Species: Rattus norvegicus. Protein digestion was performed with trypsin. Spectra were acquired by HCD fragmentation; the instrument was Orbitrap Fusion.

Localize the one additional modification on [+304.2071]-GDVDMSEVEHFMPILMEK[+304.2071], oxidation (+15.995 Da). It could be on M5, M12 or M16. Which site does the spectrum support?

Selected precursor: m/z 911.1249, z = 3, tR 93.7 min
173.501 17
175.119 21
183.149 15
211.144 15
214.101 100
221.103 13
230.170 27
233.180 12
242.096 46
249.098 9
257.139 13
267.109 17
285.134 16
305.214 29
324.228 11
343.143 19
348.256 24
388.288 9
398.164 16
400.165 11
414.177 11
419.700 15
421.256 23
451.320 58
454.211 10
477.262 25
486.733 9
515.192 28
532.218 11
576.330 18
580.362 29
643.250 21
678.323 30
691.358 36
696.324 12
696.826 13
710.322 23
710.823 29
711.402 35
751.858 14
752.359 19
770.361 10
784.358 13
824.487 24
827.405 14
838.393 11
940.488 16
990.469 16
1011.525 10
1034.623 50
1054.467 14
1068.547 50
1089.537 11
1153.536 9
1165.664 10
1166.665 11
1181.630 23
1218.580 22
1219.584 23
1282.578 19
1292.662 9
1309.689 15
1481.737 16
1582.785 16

M5, not M12, is consistent with b10^2 at 710.322, b7 at 1054.467 and b9 at 1282.578. The observation of y3 at 711.402, y4 at 824.487 and y6 at 1034.623 is consistent with M5 and inconsistent with M16. The site is M5, and the peptide is written [+304.2071]-GDVDM[+15.9949]SEVEHFMPILMEK[+304.2071].

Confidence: 99%
Labelled peaks: y1 451.320 | y2 580.362 | y3 711.402 | y4 824.487 | y6 1034.623 | y7 1165.664 | b2 477.262 | b3 576.330 | b4 691.358 | b5 838.393 | b7 1054.467 | b8 1153.536 | b9 1282.578 | b10^2 710.322 | b7-CH4SO 990.469 | b8-CH4SO 1089.537 | b9-CH4SO 1218.580 | internal PIL 324.228 | internal EHF 414.177 | intact tag 305.214 | b10^2 iso1 710.823 | y7 iso1 1166.665 | b9-CH4SO iso1 1219.584